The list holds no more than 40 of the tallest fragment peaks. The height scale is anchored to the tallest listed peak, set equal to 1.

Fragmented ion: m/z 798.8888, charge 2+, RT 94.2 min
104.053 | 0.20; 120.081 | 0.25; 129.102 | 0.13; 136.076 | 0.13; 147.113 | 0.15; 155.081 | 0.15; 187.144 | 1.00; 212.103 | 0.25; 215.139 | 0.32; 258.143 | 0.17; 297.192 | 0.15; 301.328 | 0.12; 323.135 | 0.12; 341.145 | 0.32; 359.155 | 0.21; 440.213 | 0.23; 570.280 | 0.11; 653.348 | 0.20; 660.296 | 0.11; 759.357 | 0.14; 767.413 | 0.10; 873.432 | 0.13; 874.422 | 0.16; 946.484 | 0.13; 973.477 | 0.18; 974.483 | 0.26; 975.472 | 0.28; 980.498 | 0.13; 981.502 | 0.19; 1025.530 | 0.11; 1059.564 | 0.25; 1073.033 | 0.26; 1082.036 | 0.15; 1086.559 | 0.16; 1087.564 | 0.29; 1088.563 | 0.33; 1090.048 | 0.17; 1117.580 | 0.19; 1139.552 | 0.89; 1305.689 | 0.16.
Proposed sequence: EASAVPSAEFQWFK - possible
Observed mass: 1595.763 Da
Ions assigned:
immonium F: 120.08
y1-H2O: 129.10
y1: 147.11
int(SAV): 258.14
b4-H2O: 341.15
b4: 359.16
b5-H2O: 440.21
y9(2+): 570.28
int(PSAEFQ): 660.30
y9: 1139.55

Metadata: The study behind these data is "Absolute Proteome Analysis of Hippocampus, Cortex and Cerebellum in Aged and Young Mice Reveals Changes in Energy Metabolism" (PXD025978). The sample analysed here came from Mus musculus. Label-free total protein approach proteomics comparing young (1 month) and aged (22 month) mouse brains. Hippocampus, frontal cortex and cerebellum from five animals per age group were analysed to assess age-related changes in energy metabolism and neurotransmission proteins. Protease: trypsin. The fragmentation method was HCD, and the measurements were made on Q Exactive HF.